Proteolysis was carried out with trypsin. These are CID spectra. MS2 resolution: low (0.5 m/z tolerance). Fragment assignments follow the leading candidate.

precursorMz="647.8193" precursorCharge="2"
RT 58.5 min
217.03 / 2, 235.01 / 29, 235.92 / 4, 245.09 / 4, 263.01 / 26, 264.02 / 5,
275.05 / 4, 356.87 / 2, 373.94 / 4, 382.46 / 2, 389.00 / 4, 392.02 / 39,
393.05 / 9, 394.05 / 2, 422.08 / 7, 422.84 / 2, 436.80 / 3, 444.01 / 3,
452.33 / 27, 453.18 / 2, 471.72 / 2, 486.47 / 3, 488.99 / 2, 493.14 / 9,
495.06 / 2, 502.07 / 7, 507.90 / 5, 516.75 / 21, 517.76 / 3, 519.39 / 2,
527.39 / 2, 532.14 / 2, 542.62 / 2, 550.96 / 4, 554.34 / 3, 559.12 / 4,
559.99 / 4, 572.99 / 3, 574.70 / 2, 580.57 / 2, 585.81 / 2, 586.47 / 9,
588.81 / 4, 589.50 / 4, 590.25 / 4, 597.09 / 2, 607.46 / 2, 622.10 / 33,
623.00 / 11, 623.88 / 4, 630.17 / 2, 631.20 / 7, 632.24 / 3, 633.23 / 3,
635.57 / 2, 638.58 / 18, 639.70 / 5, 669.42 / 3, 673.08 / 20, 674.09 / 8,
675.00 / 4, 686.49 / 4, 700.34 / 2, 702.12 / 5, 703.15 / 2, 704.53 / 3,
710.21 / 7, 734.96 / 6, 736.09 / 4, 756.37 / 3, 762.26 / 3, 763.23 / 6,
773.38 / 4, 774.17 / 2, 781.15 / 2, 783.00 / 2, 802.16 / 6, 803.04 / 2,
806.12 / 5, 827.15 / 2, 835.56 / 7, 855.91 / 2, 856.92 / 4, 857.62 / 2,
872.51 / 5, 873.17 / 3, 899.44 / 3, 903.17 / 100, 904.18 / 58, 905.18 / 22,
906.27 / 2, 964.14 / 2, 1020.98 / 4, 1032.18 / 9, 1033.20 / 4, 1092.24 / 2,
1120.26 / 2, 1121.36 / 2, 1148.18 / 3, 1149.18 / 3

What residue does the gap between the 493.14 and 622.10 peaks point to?
It works out to 128.96, which fits glutamate (E) (residue mass 129.04).

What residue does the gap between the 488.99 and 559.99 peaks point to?
They sit 71.00 apart, and that matches alanine (A) (residue mass 71.04).

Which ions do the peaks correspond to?
y2 +QK at 275.05, y3 +F at 422.08, y4 +A at 493.14, y5 +E at 622.10, y8 +PAI at 903.17, y8 2+ at 452.33, y9 +E at 1032.18, y9 2+ at 516.75, b2 +DF at 263.01, b3 +E at 392.02, b4 +P at 488.99, b5 +A at 559.99, b6 +I at 673.08, b7 +E at 802.16, b8 +A at 873.17, b3-H2O at 373.94, a2 at 235.01, precursor-H2O 2+ at 638.58, b3 13C at 393.05, y5 13C at 623.00, b6 13C at 674.09, b7 13C at 803.04, y8 13C at 904.18, y9 13C at 1033.20

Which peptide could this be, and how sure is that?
{"DFEPAIEAFQK": "99%"}